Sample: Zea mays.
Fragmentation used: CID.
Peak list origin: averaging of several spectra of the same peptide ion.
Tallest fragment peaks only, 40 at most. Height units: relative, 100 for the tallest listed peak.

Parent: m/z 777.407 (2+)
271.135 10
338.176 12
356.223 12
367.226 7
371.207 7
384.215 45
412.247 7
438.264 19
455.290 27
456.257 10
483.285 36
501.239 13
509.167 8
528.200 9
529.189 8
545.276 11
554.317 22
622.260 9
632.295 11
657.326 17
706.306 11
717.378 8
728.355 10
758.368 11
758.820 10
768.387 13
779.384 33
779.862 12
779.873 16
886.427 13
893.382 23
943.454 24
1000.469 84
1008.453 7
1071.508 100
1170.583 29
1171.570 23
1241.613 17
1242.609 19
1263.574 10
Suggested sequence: LGAAAVAGGQTGVYYR, probability 0.99
Molecular formula: C69H108N20O21
Explained intensity: 72%
Cleavages seen: 10 of 15
What each peak is: 271.135 -> internal GAAA; 338.176 -> y2; 356.223 -> a5; 384.215 -> b5; 455.290 -> a6; 483.285 -> b6; 501.239 -> y3; 554.317 -> b7; 657.326 -> y5; 758.368 -> y6; 768.387 -> precursor-18^2; 779.384 -> b10-17; 886.427 -> y7; 943.454 -> y8; 1000.469 -> y9; 1071.508 -> y10; 1170.583 -> y11; 1171.570 -> y11 13C; 1241.613 -> y12; 1242.609 -> y12 13C